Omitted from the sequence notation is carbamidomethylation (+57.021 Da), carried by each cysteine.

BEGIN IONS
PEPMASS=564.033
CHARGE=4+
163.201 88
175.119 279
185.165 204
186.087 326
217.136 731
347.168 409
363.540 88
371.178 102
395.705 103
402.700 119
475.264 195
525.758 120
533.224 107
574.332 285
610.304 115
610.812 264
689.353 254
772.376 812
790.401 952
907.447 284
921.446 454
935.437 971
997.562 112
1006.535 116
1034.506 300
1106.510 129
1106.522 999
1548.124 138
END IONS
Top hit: MIQRENYVIGGAMTDVKGDR
Confidence: 99%
Molecular formula: C94H157N29O31S2 | Intensity explained: 82% | Cleavages seen: 11 of 19 | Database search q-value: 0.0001 | Species: Nitrososphaera viennensis | Neutral mass: 2252.103 Da | Order not fixed by the main ion series: M1-N6, G10-A12, G18-D19
Peak assignments: {"y_11": 1106.522, "b_7": 935.437, "y_7": 790.401, "b_6": 772.376, "a_2": 217.136, "y_8": 921.446, "y_3": 347.168, "int. GGA": 186.087, "b_8": 1034.506, "y_5": 574.332, "a_7": 907.447, "y_1": 175.119, "y_6": 689.353, "y_4": 475.264, "y_12++": 610.304, "y_7++": 395.705}

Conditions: The sample was taken from Nitrososphaera viennensis EN76. Experimental condition: strain: EN76; material: cells; treatment: copper limitation (TETA chelator); time: 13 days; extract: TRIzol protein extract. For digestion, trypsin was used. Data acquired on Q Exactive Plus. Processing: isotope clusters collapsed and converted to charge 1; other peaks left as measured.